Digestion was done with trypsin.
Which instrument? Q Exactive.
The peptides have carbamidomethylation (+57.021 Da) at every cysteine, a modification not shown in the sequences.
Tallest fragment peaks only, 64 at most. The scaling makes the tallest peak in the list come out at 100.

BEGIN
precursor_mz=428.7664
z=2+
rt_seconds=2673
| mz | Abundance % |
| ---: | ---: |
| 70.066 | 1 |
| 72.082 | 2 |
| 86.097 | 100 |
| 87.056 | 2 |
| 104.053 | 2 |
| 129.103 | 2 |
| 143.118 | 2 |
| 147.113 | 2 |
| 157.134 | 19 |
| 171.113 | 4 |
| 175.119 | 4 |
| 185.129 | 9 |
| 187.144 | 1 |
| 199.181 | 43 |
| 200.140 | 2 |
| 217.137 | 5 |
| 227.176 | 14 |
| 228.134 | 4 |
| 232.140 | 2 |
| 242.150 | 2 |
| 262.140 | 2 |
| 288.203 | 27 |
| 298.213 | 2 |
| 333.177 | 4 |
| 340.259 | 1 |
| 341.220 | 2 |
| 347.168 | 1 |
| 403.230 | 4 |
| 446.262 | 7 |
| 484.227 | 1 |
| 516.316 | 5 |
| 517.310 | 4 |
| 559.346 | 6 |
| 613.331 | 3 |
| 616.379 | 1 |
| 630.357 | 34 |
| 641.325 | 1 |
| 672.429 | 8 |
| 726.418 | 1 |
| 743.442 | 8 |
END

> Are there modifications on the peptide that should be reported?
Modifications to report: none.

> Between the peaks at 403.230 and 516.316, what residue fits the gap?
The gap is 113.086, which matches leucine or isoleucine (L/I), residue mass 113.084.

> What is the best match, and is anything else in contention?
{"LLNLDLR": "99%"}

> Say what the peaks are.
86.097 imm. L/I, 87.056 imm. N, 175.119 y1, 199.181 a2, 200.140 internal LN-CO, 227.176 b2, 228.134 internal LN, 288.203 y2, 341.220 b3, 403.230 y3, 516.316 y4, 613.331 y5-NH3, 630.357 y5, 726.418 y6-NH3, 743.442 y6

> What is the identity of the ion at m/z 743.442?
m/z 743.442 = y6; the last 6 residues (LNLDLR), charge 1+.